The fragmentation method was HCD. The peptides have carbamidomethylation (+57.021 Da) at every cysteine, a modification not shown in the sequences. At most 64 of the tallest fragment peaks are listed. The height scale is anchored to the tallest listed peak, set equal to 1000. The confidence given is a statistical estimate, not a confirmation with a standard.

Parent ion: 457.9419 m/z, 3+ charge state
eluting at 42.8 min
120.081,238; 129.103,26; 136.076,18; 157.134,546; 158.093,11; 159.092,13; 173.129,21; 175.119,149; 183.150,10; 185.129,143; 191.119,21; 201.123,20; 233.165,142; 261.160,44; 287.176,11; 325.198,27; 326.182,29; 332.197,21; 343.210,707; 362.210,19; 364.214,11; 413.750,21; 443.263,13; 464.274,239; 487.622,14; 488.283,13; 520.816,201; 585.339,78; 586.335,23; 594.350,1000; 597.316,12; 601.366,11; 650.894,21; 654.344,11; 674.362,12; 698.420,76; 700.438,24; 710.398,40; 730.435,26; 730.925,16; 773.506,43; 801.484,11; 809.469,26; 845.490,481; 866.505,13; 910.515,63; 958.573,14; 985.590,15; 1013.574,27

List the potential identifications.
AIFITVLRDPAR 0.99

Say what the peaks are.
{"immonium F": 120.081, "a(2)": 157.134, "y(1)-NH3": 158.093, "internal-TV-CO": 173.129, "y(1)": 175.119, "b(2)": 185.129, "internal-TV": 201.123, "internal-IF-CO": 233.165, "internal-IF": 261.160, "y(3)-H2O": 325.198, "y(3)-NH3": 326.182, "b(3)": 332.197, "y(3)": 343.210, "internal-FIT": 362.210, "y(6)++": 364.214, "y(7)++": 413.750, "y(8)++": 464.274, "y(9)++": 520.816, "y(10)-H2O++": 585.339, "y(10)++": 594.350, "y(5)-NH3": 597.316, "y(11)++": 650.894, "y(6)-NH3": 710.398, "y(7)-NH3": 809.469, "y(8)-NH3": 910.515}

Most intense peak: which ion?
m/z 594.350 = y(10)++; the last 10 residues (FITVLRDPAR), charge 2+.